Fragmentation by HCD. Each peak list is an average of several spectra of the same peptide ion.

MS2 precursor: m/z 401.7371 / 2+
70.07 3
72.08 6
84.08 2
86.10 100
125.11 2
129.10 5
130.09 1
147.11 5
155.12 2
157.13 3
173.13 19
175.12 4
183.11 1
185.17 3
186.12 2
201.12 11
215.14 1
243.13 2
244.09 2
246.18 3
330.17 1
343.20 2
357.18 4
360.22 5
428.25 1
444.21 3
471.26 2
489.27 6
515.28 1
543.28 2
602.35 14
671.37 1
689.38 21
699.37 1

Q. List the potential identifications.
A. LSLENVK (confidence 0.99)

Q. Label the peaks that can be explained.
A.
- imm. V, 72.08
- imm. K-NH3, 84.08
- imm. L/I, 86.10
- y1-H2O+, 129.10
- y1-NH3+, 130.09
- y1+, 147.11
- a2+, 173.13
- b2-H2O+, 183.11
- b2+, 201.12
- internal LE-CO, 215.14
- internal LE, 243.13
- internal EN, 244.09
- y2+, 246.18
- internal SLE, 330.17
- y3-NH3+, 343.20
- internal LEN, 357.18
- y3+, 360.22
- internal SLEN, 444.21
- y4-H2O+, 471.26
- y4+, 489.27
- y5+, 602.35
- y6-H2O+, 671.37
- y6+, 689.38

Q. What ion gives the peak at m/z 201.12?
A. The signal at m/z 201.12 is annotated b2+: the first 2 residues (LS), charge 1+.